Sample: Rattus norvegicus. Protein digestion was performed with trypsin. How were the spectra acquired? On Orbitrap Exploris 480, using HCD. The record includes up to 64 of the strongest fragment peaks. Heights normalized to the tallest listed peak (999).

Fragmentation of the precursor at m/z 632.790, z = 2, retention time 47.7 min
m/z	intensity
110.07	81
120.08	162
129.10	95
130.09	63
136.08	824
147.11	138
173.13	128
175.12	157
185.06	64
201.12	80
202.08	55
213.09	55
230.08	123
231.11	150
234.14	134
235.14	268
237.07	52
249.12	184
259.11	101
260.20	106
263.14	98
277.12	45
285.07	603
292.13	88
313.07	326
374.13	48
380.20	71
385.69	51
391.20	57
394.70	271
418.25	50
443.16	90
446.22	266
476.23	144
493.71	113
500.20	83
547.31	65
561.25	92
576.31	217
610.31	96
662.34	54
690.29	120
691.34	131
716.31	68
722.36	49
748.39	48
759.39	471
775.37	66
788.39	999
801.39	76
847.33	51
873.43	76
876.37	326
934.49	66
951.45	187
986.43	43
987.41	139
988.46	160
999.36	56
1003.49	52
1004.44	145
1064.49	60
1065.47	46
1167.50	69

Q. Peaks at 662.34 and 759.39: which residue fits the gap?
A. It works out to 97.05, which fits proline (P) (residue mass 97.05).

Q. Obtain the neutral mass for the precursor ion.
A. 1263.565 Da, calculated as (m/z − 1.00728) × 2.

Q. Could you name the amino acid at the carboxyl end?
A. The residue is lysine (K).

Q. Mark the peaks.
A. 147.11 y(1) +K; 260.20 y(2) +L; 547.31 y(5) +TAD; 662.34 y(6) +D; 759.39 y(7) +P; 380.20 y(7)(2+); 873.43 y(8) +N; 988.46 y(9) +D; 277.12 b(2) +EF; 129.10 y(1)-18; 130.09 y(1)-17; 259.11 b(2)-18; 374.13 b(3)-18; 249.12 a(2); 120.08 immonium F

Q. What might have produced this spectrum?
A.
* EFDNPDTADLK	near certain
Likely co-fragmented peptide: VYQWEDPDSK (2+), giving 234.14 y(2); 263.14 b(2); 391.20 b(3); 446.22 y(4); 561.25 y(5); 690.29 y(6); 876.37 y(7); 1004.44 y(8); 1167.50 y(9)